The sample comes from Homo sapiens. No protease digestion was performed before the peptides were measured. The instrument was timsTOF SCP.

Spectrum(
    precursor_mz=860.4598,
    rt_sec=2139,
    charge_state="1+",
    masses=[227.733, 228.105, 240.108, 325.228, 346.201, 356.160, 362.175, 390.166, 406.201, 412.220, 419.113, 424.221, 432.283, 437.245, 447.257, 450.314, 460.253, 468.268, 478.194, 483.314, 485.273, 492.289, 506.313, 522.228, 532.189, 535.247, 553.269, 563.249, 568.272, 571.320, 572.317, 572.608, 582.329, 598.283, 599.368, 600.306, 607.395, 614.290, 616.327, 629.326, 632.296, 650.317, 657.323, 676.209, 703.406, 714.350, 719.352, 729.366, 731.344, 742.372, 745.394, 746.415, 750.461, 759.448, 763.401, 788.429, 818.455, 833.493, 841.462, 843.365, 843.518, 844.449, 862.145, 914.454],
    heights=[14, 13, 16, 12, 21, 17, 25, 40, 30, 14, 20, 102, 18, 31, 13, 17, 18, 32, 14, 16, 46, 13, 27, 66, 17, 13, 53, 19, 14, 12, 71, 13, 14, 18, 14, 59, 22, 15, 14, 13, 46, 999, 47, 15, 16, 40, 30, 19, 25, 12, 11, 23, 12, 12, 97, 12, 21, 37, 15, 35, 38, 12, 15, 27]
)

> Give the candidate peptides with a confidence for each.
PLPEYGGK (prob. 0.99)

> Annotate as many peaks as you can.
* 650.317 = y6+
* 424.221 = y4+
* 763.401 = y7+
* 572.317 = a5+
* 600.306 = b5+
* 553.269 = y5+
* 657.323 = b6+
* 390.166 = int(PEY)
* 714.350 = b7+
* 437.245 = b4+
* 629.326 = a6+
* 745.394 = y7-H2O+

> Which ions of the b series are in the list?
b4, b5, b6 and b7.

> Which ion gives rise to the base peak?
Peak at m/z 650.317, assigned y6+: the last 6 residues (PEYGGK), charge 1+.